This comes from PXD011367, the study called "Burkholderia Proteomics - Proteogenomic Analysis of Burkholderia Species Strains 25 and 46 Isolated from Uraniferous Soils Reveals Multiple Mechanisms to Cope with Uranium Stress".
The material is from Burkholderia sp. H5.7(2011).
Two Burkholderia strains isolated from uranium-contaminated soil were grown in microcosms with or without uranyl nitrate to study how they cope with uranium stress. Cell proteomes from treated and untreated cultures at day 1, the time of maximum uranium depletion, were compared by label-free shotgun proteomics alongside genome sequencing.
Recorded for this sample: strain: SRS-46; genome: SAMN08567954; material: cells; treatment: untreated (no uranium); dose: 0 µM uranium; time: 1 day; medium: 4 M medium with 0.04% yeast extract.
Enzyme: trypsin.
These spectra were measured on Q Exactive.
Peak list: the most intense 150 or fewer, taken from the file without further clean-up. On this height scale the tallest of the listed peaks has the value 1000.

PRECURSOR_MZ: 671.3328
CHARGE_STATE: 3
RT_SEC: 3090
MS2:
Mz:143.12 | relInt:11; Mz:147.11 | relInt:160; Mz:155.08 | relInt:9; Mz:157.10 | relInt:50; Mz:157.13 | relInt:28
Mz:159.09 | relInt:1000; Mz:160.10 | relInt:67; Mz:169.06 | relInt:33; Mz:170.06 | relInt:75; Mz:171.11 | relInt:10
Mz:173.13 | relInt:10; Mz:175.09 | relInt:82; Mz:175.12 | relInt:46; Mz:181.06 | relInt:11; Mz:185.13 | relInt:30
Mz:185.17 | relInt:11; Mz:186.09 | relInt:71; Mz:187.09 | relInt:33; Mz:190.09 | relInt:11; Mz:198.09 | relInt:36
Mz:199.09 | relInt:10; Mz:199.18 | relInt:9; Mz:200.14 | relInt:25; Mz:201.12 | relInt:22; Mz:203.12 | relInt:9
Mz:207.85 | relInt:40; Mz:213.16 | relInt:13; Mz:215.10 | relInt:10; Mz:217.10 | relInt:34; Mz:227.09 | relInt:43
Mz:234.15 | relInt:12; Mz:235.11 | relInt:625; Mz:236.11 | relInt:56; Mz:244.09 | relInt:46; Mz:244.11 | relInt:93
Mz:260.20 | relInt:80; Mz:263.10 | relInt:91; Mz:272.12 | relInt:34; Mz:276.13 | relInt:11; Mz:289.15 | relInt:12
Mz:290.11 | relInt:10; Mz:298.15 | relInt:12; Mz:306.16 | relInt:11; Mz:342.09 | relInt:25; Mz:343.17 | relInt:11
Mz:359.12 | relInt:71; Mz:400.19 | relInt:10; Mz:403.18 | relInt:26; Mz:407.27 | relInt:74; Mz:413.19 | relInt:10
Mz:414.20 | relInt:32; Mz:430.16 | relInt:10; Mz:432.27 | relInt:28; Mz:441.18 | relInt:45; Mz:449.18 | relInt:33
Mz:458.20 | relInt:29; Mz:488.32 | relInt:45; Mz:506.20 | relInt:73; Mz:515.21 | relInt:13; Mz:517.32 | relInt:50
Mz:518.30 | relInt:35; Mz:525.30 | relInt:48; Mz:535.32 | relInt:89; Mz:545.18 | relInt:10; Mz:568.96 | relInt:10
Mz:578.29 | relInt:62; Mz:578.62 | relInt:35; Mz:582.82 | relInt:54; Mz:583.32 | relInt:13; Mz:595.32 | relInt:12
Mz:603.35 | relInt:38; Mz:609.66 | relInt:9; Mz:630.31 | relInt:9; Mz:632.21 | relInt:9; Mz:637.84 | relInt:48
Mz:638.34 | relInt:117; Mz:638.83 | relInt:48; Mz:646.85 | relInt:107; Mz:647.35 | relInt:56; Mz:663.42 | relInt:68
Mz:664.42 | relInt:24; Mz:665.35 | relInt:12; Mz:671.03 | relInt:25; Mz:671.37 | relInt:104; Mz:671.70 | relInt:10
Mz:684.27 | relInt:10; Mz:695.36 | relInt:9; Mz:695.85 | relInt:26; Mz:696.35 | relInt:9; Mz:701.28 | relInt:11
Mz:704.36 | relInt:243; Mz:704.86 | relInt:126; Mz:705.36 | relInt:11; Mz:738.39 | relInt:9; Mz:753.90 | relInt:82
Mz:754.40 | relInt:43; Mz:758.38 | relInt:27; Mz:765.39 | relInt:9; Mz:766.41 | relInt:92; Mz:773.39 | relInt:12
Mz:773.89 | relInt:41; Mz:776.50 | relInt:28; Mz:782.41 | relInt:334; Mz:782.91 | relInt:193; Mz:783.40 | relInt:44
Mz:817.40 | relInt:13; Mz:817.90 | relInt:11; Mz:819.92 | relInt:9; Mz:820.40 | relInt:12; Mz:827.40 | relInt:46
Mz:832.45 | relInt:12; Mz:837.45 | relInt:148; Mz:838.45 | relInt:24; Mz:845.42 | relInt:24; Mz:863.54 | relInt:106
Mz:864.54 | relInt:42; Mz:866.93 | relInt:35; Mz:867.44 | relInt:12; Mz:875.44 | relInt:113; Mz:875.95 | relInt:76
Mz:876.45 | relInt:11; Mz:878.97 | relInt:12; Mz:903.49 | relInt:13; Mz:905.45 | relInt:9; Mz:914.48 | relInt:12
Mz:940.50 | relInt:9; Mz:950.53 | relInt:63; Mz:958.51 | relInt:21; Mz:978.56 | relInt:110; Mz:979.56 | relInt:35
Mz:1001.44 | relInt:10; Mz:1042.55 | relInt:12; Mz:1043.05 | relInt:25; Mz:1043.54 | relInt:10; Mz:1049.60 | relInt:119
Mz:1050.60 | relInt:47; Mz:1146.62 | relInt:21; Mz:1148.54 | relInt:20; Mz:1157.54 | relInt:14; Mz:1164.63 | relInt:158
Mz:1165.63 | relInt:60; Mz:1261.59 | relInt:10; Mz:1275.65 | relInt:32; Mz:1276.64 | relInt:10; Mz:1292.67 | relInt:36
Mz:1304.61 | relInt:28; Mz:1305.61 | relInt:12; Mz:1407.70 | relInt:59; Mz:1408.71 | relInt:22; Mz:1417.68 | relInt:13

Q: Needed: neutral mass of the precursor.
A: 2010.977 Da. Working: subtract the proton mass 1.00728 from the m/z, then multiply by 3.

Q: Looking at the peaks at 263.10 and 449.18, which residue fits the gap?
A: Taking the difference yields 186.08, in agreement with tryptophan (W), residue mass 186.08.

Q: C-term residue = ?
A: K (lysine).

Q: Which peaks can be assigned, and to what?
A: 147.11 is y(1) +K | 260.20 is y(2) +I | 407.27 is y(3) +F | 535.32 is y(4) +Q | 663.42 is y(5) +K | 776.50 is y(6) +L | 863.54 is y(7) +S | 432.27 is y(7)^2 | 978.56 is y(8) +D | 1049.60 is y(9) +A | 525.30 is y(9)^2 | 1164.63 is y(10) +D | 582.82 is y(10)^2 | 1292.67 is y(11) +Q | 646.85 is y(11)^2 | 1407.70 is y(12) +D | 704.36 is y(12)^2 | 753.90 is y(13)^2 +V | 782.41 is y(14)^2 +G | 875.44 is y(15)^2 +W | 263.10 is b(2) +DF | 449.18 is b(3) +W | 506.20 is b(4) +G | 517.32 is y(4)-18 | 518.30 is y(4)-17 | 1146.62 is y(10)-18 | 1275.65 is y(11)-17 | 637.84 is y(11)-18^2 | 638.34 is y(11)-17^2 | 695.36 is y(12)-18^2 | 695.85 is y(12)-17^2 | 773.39 is y(14)-18^2 | 773.89 is y(14)-17^2 | 866.93 is y(15)-17^2 | 235.11 is a(2) | 157.10 is int(GV) | 173.13 is int(SL-28) | 201.12 is int(SL) | 215.10 is int(VD) | 244.09 is int(DQ) | 244.11 is int(WG) | 272.12 is int(GVD) | 276.13 is int(QF) | 359.12 is int(DQD) | 430.16 is int(DQDA) | 458.20 is int(WGVD) | 159.09 is Imm-W | 160.10 is Imm-W isotope | 236.11 is a(2) isotope | 583.32 is y(10)^2 isotope | 638.83 is y(11)-17^2 isotope | 647.35 is y(11)^2 isotope | 696.35 is y(12)-17^2 isotope | 704.86 is y(12)^2 isotope | 705.36 is y(12)^2 2nd isotope | 754.40 is y(13)^2 isotope | 782.91 is y(14)^2 isotope | 783.40 is y(14)^2 2nd isotope | 864.54 is y(7) isotope | 875.95 is y(15)^2 isotope | 876.45 is y(15)^2 2nd isotope | 979.56 is y(8) isotope | 1165.63 is y(10) isotope | 1408.71 is y(12) isotope

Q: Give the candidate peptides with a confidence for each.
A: DFWGVDQDADSLKQFIK, 0.99